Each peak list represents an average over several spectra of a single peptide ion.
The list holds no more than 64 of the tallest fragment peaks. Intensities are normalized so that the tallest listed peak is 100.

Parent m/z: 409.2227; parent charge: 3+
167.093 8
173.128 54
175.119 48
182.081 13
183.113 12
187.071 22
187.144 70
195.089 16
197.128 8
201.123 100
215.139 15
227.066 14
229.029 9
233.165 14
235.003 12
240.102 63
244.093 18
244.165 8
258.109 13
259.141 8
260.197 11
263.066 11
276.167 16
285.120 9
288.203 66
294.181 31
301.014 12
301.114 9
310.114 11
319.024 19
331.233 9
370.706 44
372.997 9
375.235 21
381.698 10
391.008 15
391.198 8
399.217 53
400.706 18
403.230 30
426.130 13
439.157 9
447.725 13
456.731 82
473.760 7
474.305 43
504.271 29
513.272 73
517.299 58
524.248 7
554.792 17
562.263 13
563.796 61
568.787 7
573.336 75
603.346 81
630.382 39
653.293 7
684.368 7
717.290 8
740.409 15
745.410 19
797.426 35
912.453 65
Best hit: VTLDGHEVVTR (confidence 0.99)
Molecular formula: C52H88N16O18
Calculated mass: 1224.6463 Da
Explained intensity: 59%
Residues whose order the peaks leave open: none
Assignments:
y1 +R 175.119
y2 +T 276.167
y3 +V 375.235
y4 +V 474.305
y5 +E 603.346
y6 +H 740.409
y6^2 370.706
y7 +G 797.426
y7^2 399.217
y8 +D 912.453
y8^2 456.731
y9^2 +L 513.272
y10^2 +T 563.796
b2 +VT 201.123
y2-17 259.141
y8-18^2 447.725
y9-18^2 504.271
y10-18^2 554.792
b2-18 183.113
a2 173.128
internal-GH-28 167.093
internal-TL-28 187.144
internal-GH 195.089
internal-TL-18 197.128
internal-TL 215.139
internal-DGH 310.114
internal-DGHE 439.157

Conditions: The biological source of the sample is Escherichia coli. The spectra were recorded with HCD fragmentation.